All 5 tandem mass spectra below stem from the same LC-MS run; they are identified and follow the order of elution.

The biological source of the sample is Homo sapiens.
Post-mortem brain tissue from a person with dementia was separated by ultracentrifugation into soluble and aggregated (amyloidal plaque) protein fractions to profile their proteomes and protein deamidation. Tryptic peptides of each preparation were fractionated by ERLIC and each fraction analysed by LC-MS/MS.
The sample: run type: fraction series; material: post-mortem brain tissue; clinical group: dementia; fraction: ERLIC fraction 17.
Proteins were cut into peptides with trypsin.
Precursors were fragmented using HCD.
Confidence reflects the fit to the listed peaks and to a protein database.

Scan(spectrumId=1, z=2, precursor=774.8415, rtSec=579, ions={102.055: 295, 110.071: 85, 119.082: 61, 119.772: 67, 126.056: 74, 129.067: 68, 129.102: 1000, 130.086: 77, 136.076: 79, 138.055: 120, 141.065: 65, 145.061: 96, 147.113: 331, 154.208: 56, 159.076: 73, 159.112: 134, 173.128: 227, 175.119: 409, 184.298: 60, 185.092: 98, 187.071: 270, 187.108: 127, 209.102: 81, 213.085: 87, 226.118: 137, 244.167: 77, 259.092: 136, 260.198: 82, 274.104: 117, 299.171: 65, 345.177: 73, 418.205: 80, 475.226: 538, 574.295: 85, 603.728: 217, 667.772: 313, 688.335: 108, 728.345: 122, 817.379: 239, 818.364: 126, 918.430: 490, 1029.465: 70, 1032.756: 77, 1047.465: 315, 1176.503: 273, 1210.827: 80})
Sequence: VSGEEETENVGGAN[Deamidated]R
Confidence: 0.99
Species: Homo sapiens
Ions assigned: 475.226 [y5], 918.430 [y9], 175.119 [y1], 1047.465 [y10], 102.055 [Imm-E], 1176.503 [y11], 817.379 [y8], 226.118 [b3-H2O], 159.112 [a2], 187.108 [b2], 274.104 [internal SGE], 688.335 [y7], 574.295 [y6], 418.205 [y4], 1029.465 [y10-H2O]

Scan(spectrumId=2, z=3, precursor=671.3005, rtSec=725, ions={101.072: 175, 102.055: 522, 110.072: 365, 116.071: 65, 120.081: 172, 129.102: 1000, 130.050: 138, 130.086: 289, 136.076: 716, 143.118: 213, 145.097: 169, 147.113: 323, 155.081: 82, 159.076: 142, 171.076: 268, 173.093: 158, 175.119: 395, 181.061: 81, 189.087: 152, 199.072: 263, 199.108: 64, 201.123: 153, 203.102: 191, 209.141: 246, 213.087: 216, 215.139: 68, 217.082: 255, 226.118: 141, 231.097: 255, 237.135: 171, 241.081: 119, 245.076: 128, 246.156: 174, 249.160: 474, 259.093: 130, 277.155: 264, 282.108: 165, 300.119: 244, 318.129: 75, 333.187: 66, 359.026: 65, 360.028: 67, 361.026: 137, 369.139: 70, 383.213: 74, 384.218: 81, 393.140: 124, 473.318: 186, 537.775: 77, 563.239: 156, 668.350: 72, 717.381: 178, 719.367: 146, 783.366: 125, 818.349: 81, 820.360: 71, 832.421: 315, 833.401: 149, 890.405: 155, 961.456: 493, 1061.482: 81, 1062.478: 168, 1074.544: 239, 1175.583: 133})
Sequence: ESTESSN[Deamidated]TTIEDEDVKAR
Confidence: 0.99
Species: Homo sapiens
Ions assigned: 102.055 [a1], 961.456 [y8], 175.119 [y1], 832.421 [y7], 199.072 [b2-H2O], 217.082 [b2], 300.119 [b3-H2O], 1074.544 [y9], 473.318 [y4], 717.381 [y6], 246.156 [y2], 189.087 [a2], 1175.583 [y10], 783.366 [y14++], 537.775 [y9++], 318.129 [b3]

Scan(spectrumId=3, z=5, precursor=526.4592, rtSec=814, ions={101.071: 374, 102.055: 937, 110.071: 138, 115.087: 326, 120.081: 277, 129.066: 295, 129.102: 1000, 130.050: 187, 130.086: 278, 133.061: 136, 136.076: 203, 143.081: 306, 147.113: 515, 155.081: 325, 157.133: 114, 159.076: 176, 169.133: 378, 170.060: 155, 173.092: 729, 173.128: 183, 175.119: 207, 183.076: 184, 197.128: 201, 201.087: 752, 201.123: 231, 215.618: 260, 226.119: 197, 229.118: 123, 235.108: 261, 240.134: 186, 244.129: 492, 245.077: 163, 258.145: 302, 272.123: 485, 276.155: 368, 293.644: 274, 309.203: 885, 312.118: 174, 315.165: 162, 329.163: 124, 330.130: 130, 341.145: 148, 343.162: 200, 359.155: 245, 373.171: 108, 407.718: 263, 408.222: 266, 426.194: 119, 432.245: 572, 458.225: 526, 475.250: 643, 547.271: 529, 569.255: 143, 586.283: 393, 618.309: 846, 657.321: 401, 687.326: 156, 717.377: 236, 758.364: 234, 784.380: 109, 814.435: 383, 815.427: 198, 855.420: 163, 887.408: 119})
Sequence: KDDVQAAEAEAN[Deamidated]KKDEAPVADGVEK
Confidence: 0.95
Species: Homo sapiens
Ions assigned: 129.102 [y1-H2O], 102.055 [Imm-E], 618.309 [y6], 432.245 [y4], 547.271 [y5], 458.225 [b4], 147.113 [y1], 244.129 [b2], 272.123 [internal AAE], 657.321 [b6], 586.283 [b5], 814.435 [y8], 101.071 [Imm-Q], 276.155 [y2], 258.145 [y2-H2O], 130.086 [y1-NH3], 293.644 [b5++], 408.222 [y8++ iso1], 407.718 [y8++], 359.155 [b3], 717.377 [y7], 343.162 [internal DVQ], 226.119 [b2-H2O], 315.165 [internal AN[Deamidated]K], 341.145 [b3-H2O], 569.255 [b5-NH3], 330.130 [internal DDV], 329.163 [b6++], 373.171 [internal KDE]

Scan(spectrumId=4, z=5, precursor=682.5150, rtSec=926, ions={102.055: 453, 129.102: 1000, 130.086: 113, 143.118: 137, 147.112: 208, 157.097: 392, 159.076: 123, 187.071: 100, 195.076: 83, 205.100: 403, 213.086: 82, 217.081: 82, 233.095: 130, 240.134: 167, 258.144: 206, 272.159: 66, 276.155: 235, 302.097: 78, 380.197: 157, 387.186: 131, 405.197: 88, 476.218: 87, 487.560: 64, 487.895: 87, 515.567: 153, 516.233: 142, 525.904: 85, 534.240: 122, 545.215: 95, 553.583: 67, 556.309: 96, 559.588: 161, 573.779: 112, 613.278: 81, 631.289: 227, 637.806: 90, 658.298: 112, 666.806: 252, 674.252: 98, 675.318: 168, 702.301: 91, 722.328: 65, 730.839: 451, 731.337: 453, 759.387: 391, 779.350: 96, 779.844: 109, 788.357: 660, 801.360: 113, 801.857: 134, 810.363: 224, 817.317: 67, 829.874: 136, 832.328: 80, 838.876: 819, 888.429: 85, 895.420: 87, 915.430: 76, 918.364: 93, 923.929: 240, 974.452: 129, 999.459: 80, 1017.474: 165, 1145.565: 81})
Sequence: TMKDQALKDDDAETGLTDGEEKEEPKEEEK
Confidence: 0.99
Species: Homo sapiens
Ions assigned: 129.102 [y1-H2O], 838.876 [y14++], 788.357 [y13++], 731.337 [y12++ iso1], 102.055 [Imm-E], 730.839 [y12++], 205.100 [a2], 759.387 [y6], 666.806 [b12++], 923.929 [y16++], 276.155 [y2], 631.289 [b11++], 810.363 [b15++], 147.112 [y1], 258.144 [y2-H2O], 675.318 [b6], 1017.474 [y8], 559.588 [y14+++], 380.197 [y6++], 516.233 [y4-H2O], 829.874 [y14-H2O++], 801.857 [b15-NH3++], 387.186 [y3-H2O], 233.095 [b2], 974.452 [y17++], 159.076 [internal TG], 534.240 [y4], 130.086 [y1-NH3], 801.360 [b15-H2O++], 573.779 [b10++], 779.844 [y13-NH3++], 187.071 [internal DA], 779.350 [y13-H2O++], 637.806 [y10++], 405.197 [y3], 476.218 [b4], 487.895 [y12+++ iso1], 895.420 [y15++], 525.904 [y13+++], 888.429 [y7], 217.081 [internal TD], 1145.565 [y9], 613.278 [internal PKEEE], 999.459 [y8-H2O], 302.097 [internal DDA], 272.159 [internal TGL], 722.328 [b13-H2O++], 487.560 [y12+++]

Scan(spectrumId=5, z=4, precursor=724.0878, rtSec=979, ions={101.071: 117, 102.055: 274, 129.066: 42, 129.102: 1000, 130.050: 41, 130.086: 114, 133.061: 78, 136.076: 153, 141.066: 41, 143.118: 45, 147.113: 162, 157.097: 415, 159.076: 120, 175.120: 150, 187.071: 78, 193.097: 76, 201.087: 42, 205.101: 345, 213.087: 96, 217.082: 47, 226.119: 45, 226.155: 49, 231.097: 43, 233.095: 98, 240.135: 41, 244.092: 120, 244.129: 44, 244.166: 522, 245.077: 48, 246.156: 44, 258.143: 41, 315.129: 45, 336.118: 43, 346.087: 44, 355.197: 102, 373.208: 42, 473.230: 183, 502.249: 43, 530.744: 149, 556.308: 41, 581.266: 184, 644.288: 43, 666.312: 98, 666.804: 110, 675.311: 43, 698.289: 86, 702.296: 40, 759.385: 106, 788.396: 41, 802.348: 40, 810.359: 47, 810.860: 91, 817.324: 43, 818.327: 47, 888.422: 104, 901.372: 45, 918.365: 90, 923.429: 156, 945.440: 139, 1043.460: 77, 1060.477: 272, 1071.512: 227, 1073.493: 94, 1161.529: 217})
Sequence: TMKDQALKDDDAETGLTDGEEKEEPK
Confidence: 0.99
Species: Homo sapiens
Ions assigned: 129.102 [y1-H2O], 244.166 [y2], 205.101 [a2], 102.055 [Imm-E], 1060.477 [y9], 1161.529 [y10], 581.266 [y10++], 473.230 [y8++], 147.113 [y1], 530.744 [y9++], 945.440 [y8], 244.092 [internal DQ], 159.076 [internal TG], 101.071 [Imm-Q], 130.086 [y1-NH3], 666.804 [b12++], 759.385 [y6], 888.422 [y7], 355.197 [y3-H2O], 233.095 [b2], 666.312 [y12++], 213.087 [internal ET-H2O], 187.071 [internal DA], 1043.460 [y9-NH3], 226.155 [y2-H2O], 217.082 [internal TD], 810.359 [b15++], 315.129 [internal DQA], 244.129 [internal KD], 346.087 [internal DDD], 675.311 [b6], 231.097 [internal ET], 502.249 [y4], 373.208 [y3], 201.087 [internal AE], 141.066 [internal TG-H2O], 258.143 [internal EK], 240.135 [internal EK-H2O], 788.396 [b7]